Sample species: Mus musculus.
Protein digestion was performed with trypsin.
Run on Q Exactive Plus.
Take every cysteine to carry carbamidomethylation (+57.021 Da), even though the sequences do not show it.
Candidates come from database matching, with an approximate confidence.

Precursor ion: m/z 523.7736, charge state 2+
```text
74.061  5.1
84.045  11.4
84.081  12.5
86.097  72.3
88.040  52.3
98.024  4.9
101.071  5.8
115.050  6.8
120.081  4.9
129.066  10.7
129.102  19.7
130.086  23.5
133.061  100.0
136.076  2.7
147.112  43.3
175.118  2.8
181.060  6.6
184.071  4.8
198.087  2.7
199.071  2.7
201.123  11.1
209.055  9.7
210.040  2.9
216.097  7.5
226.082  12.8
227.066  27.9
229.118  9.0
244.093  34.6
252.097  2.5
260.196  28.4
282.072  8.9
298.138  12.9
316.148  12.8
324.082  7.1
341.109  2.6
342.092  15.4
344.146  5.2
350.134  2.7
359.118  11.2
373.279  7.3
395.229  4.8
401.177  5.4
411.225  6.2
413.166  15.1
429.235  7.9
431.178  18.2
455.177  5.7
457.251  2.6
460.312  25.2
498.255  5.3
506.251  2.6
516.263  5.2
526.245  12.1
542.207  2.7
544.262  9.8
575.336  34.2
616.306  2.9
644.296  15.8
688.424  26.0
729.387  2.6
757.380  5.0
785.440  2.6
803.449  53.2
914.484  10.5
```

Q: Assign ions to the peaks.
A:
immonium L/I	86.097
y7	803.449
a1	88.040
y1	147.112
b2	244.093
y5	575.336
y2	260.196
b2-NH3	227.066
y6	688.424
y4	460.312
y1-NH3	130.086
y1-H2O	129.102
DLDS internal	431.178
b3-NH3	342.092
LDS-H2O internal	298.138
LDS internal	316.148
b2-H2O	226.082
immonium K-NH3	84.081
immonium Q-NH3	84.045
b3	359.118
SL internal	201.123
y8-NH3	914.484
DL internal	229.118
LDSL internal	429.235
a2	216.097
y3	373.279
immonium Q	101.071
b4-NH3	455.177
DLD internal	344.146
y7-H2O	785.440
b3-H2O	341.109
y8-H2O++	457.251

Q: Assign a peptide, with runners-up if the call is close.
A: DQDLDSLIK - 0.99

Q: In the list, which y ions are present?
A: y1, y2, y3, y4, y5, y6 and y7.

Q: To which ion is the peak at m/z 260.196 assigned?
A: The peak at m/z 260.196 comes from y2, that is, the last 2 residues (IK), charge 1+.

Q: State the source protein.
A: Sciellin (Scel, Q9EQG3), residues 381 to 389.